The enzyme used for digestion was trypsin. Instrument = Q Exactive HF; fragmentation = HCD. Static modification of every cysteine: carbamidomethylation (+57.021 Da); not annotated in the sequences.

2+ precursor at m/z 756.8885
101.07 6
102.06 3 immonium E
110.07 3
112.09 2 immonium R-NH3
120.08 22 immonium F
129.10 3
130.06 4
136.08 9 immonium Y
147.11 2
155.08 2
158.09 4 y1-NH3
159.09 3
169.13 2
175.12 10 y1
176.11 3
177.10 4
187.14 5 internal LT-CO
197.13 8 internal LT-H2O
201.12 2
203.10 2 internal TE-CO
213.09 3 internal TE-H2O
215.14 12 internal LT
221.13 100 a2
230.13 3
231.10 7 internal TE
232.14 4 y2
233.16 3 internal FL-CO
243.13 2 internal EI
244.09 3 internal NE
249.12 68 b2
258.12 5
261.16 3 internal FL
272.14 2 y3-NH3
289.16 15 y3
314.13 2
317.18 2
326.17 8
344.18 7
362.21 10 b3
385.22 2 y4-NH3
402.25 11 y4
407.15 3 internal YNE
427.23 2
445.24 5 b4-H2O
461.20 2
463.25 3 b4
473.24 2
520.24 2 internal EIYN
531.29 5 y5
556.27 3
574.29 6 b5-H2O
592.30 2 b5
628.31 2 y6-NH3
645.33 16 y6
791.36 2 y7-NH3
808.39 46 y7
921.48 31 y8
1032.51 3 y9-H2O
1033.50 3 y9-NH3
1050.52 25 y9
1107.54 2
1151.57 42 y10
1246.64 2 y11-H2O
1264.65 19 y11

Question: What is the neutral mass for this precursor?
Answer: In daltons, 1511.762, from (m/z − 1.00728) × 2.

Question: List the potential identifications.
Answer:
#1 TFLTEIYNEIGGR, probability 99%

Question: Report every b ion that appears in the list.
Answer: b2, b3, b4 and b5.